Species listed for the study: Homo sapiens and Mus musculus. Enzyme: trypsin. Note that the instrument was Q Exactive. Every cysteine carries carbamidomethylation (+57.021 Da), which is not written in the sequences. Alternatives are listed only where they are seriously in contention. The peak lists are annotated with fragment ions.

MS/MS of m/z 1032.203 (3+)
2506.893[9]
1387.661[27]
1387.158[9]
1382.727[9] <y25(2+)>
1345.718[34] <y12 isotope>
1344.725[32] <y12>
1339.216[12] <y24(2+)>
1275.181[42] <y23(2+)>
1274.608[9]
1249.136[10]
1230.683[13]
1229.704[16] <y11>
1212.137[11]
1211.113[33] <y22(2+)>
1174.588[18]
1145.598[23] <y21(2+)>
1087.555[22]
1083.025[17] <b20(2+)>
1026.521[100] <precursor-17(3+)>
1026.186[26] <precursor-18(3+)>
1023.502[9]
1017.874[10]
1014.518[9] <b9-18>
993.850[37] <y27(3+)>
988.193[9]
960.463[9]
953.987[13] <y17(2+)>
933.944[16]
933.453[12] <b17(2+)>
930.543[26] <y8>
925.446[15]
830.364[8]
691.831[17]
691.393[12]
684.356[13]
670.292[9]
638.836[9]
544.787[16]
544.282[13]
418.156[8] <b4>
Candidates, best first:
1. DTNSKKMNLGVGAYRDDNGKPYVLPSVR (prob. 0.90)
Bonds covered: 10 of 27
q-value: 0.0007
Observed mass: 3093.587 Da
Residues whose order the peaks leave open: T2-N3, N8-V11, G12-D16, N18-K20, P21-R28